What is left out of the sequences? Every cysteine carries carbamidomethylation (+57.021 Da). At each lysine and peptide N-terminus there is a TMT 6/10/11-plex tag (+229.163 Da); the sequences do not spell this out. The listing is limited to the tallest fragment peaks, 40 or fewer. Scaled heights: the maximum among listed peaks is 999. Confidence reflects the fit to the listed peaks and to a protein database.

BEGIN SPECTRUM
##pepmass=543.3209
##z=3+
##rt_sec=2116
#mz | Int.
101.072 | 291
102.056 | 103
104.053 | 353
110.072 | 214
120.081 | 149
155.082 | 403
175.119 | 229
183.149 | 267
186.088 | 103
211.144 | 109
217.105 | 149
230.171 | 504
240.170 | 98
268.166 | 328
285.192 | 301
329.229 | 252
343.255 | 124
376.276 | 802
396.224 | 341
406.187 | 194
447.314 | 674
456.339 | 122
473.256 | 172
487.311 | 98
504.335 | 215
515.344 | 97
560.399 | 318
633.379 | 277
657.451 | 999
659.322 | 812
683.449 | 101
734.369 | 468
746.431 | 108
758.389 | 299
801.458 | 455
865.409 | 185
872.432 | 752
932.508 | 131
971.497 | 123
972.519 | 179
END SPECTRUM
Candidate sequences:
1. GEGADVNVPLAK, probability 0.99
Monoisotopic mass: 1626.9347 Da
Precursor error: +3.8 ppm
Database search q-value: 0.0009
From protein: AHNAK nucleoprotein (Ahnak, A0ABK0LFP9)
Neutral mass: 1626.941 Da
Peak labels: 376.276 [y1], 447.314 [y2], 560.399 [y3], 657.451 [y4], 329.229 [y4^2], 473.256 [b3], 659.322 [b5], 758.389 [b6], 872.432 [b7], 971.497 [b8], 183.149 [internal PL-CO], 211.144 [internal PL], 102.056 [imm E], 230.171 [cleaved tag]

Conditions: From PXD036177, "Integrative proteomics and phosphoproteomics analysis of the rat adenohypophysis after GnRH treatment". Sample: Rattus norvegicus. The sample: material: adenohypophysis; multiplexed conditions: negative control and GnRH (gonadorelin) treated. Protease: trypsin. Fragmentation was carried out by HCD, with Q Exactive HF as the instrument.